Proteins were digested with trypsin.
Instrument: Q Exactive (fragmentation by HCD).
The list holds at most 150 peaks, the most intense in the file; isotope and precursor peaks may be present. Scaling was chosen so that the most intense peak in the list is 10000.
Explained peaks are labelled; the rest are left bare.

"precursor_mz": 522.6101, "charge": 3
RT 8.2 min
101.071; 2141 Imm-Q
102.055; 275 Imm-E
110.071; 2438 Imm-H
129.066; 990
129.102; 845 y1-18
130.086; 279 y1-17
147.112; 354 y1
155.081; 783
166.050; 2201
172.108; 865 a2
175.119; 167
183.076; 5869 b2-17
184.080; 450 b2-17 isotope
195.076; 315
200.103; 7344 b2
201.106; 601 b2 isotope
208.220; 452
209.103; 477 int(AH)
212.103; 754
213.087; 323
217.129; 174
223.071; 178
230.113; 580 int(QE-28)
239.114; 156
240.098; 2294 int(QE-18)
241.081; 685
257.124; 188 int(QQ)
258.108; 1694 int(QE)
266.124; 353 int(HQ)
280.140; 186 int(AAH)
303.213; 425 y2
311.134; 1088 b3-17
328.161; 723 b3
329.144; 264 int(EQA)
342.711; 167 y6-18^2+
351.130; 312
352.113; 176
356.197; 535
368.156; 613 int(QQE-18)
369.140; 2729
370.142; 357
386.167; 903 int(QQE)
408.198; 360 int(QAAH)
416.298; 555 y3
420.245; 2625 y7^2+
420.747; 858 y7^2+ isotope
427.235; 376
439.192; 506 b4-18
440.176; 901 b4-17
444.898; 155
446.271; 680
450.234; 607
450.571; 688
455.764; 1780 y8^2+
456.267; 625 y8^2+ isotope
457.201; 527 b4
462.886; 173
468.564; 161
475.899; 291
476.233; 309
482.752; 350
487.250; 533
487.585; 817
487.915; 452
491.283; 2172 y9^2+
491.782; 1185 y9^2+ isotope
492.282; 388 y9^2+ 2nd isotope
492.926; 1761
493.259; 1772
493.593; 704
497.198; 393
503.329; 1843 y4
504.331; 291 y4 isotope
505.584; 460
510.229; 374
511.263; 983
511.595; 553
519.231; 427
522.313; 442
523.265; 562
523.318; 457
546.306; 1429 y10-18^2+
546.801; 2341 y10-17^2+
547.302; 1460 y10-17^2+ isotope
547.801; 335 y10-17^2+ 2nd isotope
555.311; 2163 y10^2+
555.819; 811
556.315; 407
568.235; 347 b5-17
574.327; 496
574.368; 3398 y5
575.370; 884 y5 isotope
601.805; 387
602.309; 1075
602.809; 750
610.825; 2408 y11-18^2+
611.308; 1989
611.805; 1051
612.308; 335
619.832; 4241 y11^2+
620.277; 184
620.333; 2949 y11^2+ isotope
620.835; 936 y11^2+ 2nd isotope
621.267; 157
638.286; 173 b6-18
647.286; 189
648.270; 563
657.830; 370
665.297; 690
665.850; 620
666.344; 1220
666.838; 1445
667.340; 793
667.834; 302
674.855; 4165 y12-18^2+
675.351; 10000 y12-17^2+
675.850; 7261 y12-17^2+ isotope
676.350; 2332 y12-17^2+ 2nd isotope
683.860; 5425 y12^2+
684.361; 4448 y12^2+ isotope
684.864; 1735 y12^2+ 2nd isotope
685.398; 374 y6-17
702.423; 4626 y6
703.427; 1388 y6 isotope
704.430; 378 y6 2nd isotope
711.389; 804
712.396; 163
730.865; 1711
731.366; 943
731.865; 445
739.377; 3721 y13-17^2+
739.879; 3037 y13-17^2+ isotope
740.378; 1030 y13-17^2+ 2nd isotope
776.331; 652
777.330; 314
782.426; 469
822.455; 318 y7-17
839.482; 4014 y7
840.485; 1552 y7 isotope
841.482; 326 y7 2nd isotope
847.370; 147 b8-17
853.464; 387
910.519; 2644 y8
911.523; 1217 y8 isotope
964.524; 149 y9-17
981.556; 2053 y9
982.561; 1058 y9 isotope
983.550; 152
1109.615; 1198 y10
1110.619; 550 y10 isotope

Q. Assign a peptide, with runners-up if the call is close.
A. {"AQQEQAAHQASLRK": "very high"}